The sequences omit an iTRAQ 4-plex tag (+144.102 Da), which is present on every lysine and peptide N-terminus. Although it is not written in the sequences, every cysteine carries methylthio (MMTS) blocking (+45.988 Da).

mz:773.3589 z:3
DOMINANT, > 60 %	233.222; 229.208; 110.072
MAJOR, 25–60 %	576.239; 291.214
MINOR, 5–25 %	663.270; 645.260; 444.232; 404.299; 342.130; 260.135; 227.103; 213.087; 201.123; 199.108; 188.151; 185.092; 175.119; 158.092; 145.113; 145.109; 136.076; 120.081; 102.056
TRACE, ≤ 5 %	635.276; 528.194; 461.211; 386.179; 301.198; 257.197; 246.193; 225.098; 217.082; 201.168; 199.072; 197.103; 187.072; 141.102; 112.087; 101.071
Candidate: DGSGDSHPDFPEDADIDLK
Posterior probability: 90%
Modifications: only the fixed ones | Calculated monoisotopic mass: 2317.0590 Da | Intensity explained: 42% | Protein: Peptidyl-prolyl cis-trans isomerase D (Ppid, Q9CR16) | Position in protein: 196-214 | Species: Mus musculus | Residues whose order the peaks leave open: G2-G4, H7-D17
Assignments: imm. H (110.072) | b5 (576.239) | y1 (291.214) | imm. F (120.081) | intact tag (145.109) | y2 (404.299) | internal PED (342.130) | imm. E (102.056) | b1 (260.135) | b6 (663.270) | b6-H2O (645.260) | b4 (461.211) | b3-H2O (386.179) | a6 (635.276) | internal PEDAD (528.194)

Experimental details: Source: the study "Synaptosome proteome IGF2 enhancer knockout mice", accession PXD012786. organism=Mus musculus. Experimental condition: strain: 129S1 background; material: striatal synaptosomes; itraq channels: wild type and Igf2 enhancer knockout striatum pools. Proteolytic enzyme: trypsin. Data acquired on Q Exactive.